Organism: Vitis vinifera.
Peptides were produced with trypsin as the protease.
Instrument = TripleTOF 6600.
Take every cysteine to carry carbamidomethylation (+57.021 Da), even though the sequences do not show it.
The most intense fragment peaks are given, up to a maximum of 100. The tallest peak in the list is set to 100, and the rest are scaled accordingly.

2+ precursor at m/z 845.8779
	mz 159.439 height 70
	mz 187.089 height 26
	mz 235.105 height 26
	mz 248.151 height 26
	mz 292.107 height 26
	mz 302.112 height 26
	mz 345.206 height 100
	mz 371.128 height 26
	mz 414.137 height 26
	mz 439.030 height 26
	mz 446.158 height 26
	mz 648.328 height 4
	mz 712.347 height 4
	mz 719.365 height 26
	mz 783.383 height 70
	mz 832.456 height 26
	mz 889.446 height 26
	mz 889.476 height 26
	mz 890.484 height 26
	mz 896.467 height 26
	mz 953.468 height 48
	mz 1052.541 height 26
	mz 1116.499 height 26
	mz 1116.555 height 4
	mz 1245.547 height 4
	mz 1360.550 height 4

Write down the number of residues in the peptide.
It has 15 residues.

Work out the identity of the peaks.
ion	m/z
y2	248.151
y3	345.206
y6	712.347
y7	783.383
y8	896.467
y9	953.468
y10	1116.555
y11	1245.547
y12	1360.550
b4	446.158
y6-CH4SO	648.328
y7-CH4SO	719.365
y8-CH4SO	832.456
y9-CH4SO	889.476
y10-CH4SO	1052.541
int AY	235.105
int WD	302.112
y9-CH4SO M+1	890.484

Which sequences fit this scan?
  SGWDEYGIAYGM[Oxidation]PTK (99%)

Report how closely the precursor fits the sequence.
theoretical_mz=845.8745; error=+4.0 ppm.